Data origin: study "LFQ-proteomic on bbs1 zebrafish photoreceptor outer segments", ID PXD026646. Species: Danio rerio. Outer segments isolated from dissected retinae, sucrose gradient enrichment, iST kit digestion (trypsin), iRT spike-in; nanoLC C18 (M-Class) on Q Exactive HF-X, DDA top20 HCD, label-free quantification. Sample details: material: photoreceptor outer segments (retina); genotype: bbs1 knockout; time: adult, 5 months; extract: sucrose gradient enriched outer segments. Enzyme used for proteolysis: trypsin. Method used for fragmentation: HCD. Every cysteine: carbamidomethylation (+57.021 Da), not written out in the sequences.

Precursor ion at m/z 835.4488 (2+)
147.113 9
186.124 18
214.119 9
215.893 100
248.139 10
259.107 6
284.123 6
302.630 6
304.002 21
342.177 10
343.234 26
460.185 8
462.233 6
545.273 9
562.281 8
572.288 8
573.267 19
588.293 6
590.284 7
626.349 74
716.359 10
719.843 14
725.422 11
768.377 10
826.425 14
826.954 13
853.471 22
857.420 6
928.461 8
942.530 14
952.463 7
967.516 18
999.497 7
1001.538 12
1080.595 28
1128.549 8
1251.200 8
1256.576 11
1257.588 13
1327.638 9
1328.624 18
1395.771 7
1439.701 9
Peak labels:
mz,ion
147.113,y1+ +K
343.234,y3+ +PV
626.349,y6+ +PGE
725.422,y7+ +V
853.471,y9+ +GA
967.516,y10+ +N
1080.595,y11+ +L
590.284,b5+
1327.638,b13+
259.107,b2-NH3+
460.185,b4-NH3+
572.288,b5-H2O+
573.267,b5-NH3+
857.420,b8-NH3+
928.461,b9-NH3+
248.139,a2+
826.425,parent-H2O++
284.123,int(PGE)
342.177,int(NGAV)
462.233,int(FSNI)
Likeliest peptide: QFSNILNGAVPGEPVK [fairly confident]
Modified residues: none
Molecular formula: C75H120N20O23
Error: -0.3 ppm
Backbone bonds with an ion: 7 of 15
Organism: Danio rerio
Order not shown by the fragments: Q1-I5, G8-A9, P11-E13, P14-V15